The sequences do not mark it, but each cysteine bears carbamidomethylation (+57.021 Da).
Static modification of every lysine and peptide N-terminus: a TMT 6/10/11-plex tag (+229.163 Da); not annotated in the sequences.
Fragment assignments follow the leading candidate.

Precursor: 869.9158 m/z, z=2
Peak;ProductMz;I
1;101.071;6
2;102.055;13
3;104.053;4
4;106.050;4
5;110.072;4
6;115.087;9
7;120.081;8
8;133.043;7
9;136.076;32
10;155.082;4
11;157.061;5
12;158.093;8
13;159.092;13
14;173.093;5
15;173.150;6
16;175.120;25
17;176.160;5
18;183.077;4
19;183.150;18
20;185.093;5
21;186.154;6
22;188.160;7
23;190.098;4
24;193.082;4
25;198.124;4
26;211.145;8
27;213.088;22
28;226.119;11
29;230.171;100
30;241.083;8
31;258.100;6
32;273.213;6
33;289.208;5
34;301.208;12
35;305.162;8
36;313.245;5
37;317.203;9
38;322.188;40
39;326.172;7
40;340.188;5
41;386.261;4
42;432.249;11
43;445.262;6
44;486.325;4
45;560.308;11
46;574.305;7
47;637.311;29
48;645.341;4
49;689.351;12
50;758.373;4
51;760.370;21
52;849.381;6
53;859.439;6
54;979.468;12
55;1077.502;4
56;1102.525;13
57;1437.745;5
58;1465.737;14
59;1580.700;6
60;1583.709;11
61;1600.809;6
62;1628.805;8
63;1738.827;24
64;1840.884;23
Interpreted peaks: y1 +R = 175.120, y2 +F = 322.188, y4 +WE = 637.311, y7 +VQD = 979.468, b1 +S = 317.203, b2 +Q = 445.262, b3 +E = 574.305, b4 +A = 645.341, b5 +D = 760.370, b6 +V = 859.439, b8 +QD = 1102.525, y1-NH3 = 158.093, y2-NH3 = 305.162, a1 = 289.208, p = 1738.827, immonium Q = 101.071, immonium E = 102.055, immonium F = 120.081, immonium W = 159.092, intact tag = 230.171
Best hit: SQEADVQDWEFR
How sure: firm, 99%
Modifications: only the fixed ones
Error: +0.5 ppm
Bonds covered: 9 of 11
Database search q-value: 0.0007
Protein: 182 kDa tankyrase-1-binding protein (TNKS1BP1, Q9C0C2)
Location: 836-847

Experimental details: The sample was taken from Homo sapiens. Human iPSC-derived alveolar epithelial type 2 cells (iAEC2s) engineered with a doxycycline-inducible oncogenic KRAS G12D cassette were used to model the earliest events of lung adenocarcinoma initiation. Dox-exposed and vehicle-exposed cells were compared by TMT-labelled deep proteomics and phosphoproteomics; all eight samples were pooled in one TMT set, so every run holds both conditions. Sample conditions: strain: iPSC line with NKX2-1 GFP and SFTPC tdTomato reporters; material: iPSC-derived alveolar epithelial type 2 cells; genotype: doxycycline-inducible KRAS G12D in AAVS1; extract: whole proteome; tmt mix: doxycycline vs vehicle. The proteins underwent trypsin digestion. These spectra were measured on Q Exactive HF-X. The software merged each recognised isotope cluster into one peak at charge 1.